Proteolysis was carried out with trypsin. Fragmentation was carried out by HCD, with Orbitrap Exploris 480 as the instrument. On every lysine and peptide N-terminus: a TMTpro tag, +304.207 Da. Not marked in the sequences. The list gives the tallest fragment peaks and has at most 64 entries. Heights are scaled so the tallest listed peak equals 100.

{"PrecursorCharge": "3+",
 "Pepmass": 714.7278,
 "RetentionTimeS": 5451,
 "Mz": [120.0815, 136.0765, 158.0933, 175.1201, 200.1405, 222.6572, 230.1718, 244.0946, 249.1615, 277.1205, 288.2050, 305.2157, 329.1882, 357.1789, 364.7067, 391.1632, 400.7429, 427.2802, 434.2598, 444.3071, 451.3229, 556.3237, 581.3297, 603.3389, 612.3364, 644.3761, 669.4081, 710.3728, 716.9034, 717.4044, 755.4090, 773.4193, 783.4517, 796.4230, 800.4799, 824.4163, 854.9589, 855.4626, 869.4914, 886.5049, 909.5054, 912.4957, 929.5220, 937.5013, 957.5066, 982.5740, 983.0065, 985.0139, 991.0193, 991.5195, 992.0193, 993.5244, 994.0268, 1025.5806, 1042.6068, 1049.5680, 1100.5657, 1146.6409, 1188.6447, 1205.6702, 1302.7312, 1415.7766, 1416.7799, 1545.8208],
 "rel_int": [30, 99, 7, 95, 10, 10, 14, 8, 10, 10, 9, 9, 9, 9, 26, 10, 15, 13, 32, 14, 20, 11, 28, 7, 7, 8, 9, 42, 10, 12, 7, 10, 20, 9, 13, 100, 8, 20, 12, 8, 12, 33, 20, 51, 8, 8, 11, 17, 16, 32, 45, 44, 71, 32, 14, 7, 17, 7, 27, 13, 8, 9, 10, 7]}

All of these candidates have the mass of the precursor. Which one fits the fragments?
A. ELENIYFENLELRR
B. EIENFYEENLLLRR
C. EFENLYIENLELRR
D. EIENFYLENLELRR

EFENLYIENLELRR, option C. Looking at matched b and y ions, we get 8 for A, 10 for B, 17 for C and 13 for D.

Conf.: confident
Peak identities:
824.4163	b4
136.0765	imm. Y
175.1201	y1
937.5013	b5
710.3728	b3
912.4957	y7-NH3
1025.5806	y8-NH3
434.2598	b1
120.0815	imm. F
581.3297	b2
1188.6447	y9-NH3
929.5220	y7
783.4517	y6-NH3
1100.5657	b6
400.7429	y6 2+
1042.6068	y8
444.3071	y3
800.4799	y6
427.2802	y3-NH3
1205.6702	y9
717.4044	y11 2+ 13C
909.5054	a5
556.3237	y4-NH3
391.1632	internal-FEN
222.6572	y3 2+
716.9034	y11 2+
1416.7799	y11-NH3 13C
277.1205	internal-FE
357.1789	internal-ENL
796.4230	a4
305.2157	tag ion
669.4081	y5-NH3
1415.7766	y11-NH3
854.9589	y13 2+
244.0946	internal-EN
158.0933	y1-NH3
603.3389	y9 2+